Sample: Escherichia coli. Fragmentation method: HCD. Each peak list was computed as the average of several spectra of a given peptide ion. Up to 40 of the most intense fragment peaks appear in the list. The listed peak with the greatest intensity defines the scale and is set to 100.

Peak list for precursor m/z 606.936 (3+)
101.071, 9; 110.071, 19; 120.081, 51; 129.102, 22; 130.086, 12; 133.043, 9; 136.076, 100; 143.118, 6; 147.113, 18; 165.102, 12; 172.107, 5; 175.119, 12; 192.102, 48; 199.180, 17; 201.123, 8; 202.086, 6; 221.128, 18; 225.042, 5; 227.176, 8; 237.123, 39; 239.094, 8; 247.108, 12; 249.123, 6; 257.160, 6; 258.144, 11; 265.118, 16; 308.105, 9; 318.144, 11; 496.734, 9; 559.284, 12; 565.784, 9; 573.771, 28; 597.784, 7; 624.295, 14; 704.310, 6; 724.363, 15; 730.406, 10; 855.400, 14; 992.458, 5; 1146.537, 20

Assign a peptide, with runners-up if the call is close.
1. YTFC[+57.0215]TPGHMGGTAYQK	near certain

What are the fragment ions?
imm(Q) = 101.071 | imm(H) = 110.071 | imm(F) = 120.081 | y1-H2O = 129.102 | y1-NH3 = 130.086 | imm(C(cam)) = 133.043 | imm(Y) = 136.076 | y1 = 147.113 | int TF-CO = 221.128 | a2 = 237.123 | b2-H2O = 247.108 | int TF = 249.123 | y2-H2O = 257.160 | y2-NH3 = 258.144 | b2 = 265.118 | int FC[+57.0215] = 308.105 | y9(2+) = 496.734 | y11(2+) = 573.771 | y12(2+) = 624.295 | y13(2+) = 704.310 | y7 = 724.363 | y8 = 855.400 | y9 = 992.458 | y11 = 1146.537